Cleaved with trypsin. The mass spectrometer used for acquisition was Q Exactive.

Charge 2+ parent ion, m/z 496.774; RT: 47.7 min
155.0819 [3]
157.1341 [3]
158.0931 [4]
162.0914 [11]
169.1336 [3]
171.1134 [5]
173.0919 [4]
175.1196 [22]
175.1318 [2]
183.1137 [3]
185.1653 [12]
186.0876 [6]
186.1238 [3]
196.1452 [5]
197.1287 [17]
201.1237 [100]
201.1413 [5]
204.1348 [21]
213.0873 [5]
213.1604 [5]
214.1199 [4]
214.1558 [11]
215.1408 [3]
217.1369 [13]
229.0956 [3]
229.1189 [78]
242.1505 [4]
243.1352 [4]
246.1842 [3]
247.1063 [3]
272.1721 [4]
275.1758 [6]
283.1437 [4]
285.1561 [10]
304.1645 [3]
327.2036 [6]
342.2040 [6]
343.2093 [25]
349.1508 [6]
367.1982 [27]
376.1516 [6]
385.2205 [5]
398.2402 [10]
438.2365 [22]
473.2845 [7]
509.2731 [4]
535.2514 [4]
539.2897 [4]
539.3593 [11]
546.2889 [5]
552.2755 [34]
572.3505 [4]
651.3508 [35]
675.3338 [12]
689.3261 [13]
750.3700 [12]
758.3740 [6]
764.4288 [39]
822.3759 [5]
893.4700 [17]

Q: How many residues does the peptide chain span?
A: Number of residues: 9.

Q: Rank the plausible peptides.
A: VEIVNAYGK [99%]

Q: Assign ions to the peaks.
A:
* 204.1348 = y2
* 367.1982 = y3
* 438.2365 = y4
* 552.2755 = y5
* 651.3508 = y6
* 764.4288 = y7
* 893.4700 = y8
* 229.1189 = b2
* 342.2040 = b3
* 186.1238 = y2-H2O
* 535.2514 = y5-NH3
* 201.1237 = a2
* 158.0931 = internal-NA-CO
* 185.1653 = internal-IV-CO
* 186.0876 = internal-NA
* 213.1604 = internal-IV
* 214.1199 = internal-VN
* 215.1408 = internal-EI-CO
* 243.1352 = internal-EI
* 285.1561 = internal-VNA
* 327.2036 = internal-IVN
* 349.1508 = internal-NAY
* 398.2402 = internal-IVNA

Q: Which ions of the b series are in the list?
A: b2 and b3.

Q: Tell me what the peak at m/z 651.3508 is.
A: The ion y6 gives the peak at m/z 651.3508; it corresponds to the last 6 residues (VNAYGK), charge 1+.